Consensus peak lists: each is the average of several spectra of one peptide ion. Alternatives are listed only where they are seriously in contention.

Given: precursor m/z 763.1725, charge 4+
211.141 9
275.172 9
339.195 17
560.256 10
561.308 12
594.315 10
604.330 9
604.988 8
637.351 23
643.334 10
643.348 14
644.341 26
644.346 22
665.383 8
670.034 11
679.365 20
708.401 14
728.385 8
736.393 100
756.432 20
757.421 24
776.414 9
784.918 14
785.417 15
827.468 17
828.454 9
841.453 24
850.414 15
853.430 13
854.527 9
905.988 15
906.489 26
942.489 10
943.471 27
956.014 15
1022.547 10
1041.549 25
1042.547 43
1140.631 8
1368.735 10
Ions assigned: 643.348 y6; 756.432 y7 +I; 827.468 y8 +A; 942.489 y9 +D; 1041.549 y10 +V; 1140.631 y11 +V; 1368.735 y13 +Q(deam)V; 594.315 b5; 679.365 b12++; 736.393 b13++ +N; 784.918 b14++ +P; 841.453 b15++ +I; 561.308 b15+++; 905.988 b16++ +Q(deam); 604.330 b16+++; 637.351 b17+++ +V; 776.414 b14-NH3++; 211.141 internal PI; 785.417 b14++ M+1; 906.489 b16++ M+1
Shortlist:
* HTLEIIHLLTDANPIQ(deam)VVVDAIINSGPR | 0.85
Chemical formula: C136H225N37O42
Matched intensity: 56%
Order not shown by the fragments: H1-I5, I6-A12, I23-R28

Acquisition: Sample species: Zea mays. The data were collected using CID fragmentation.